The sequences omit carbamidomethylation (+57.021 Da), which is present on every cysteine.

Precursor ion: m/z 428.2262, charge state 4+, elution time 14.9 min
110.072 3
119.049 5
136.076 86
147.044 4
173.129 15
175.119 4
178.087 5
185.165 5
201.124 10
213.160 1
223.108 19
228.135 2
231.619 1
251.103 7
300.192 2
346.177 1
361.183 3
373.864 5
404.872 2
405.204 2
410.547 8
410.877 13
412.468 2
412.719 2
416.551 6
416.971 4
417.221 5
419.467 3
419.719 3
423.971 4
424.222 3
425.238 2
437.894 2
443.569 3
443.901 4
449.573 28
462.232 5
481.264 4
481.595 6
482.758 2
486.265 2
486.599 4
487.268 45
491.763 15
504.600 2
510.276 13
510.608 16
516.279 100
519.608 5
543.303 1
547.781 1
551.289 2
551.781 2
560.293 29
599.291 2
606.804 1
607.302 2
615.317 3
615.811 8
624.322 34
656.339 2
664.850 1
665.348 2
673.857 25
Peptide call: YSLVQHQRVHTGER (very high)
Formula: C73H116N26O22
Calculated mass: 1708.8757 Da
Mass error: -0.0 ppm
Intensity explained: 80%
Cleavages seen: 10 of 13
Residues whose order the peaks leave open: Q7-V9, G12-E13
Explained peaks:
- immonium H, 110.072
- immonium Y, 136.076
- int. SL-CO, 173.129
- y1+, 175.119
- int. LV-CO, 185.165
- int. SL, 201.124
- int. LV, 213.160
- a2+, 223.108
- int. VQ, 228.135
- y4++, 231.619
- b2+, 251.103
- int. SLV, 300.192
- b3-H2O+, 346.177
- y3+, 361.183
- y9+++, 373.864
- y10+++, 416.551
- b7-H2O++, 419.719
- parent-NH3++++, 423.971
- parent-NH3++++ iso1, 424.222
- y11+++, 449.573
- y4+, 462.232
- y8-H2O++, 482.758
- y12+++, 487.268
- y8++, 491.763
- y13+++, 516.279
- y9-H2O++, 551.289
- y9-NH3++, 551.781
- y9++, 560.293
- y5+, 599.291
- y10-H2O++, 615.317
- y10-NH3++, 615.811
- y10++, 624.322
- y11-H2O++, 664.850
- y11-NH3++, 665.348
- y11++, 673.857

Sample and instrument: Experimental condition: run type: standard. These are HCD spectra. The sample consists of synthetic peptides.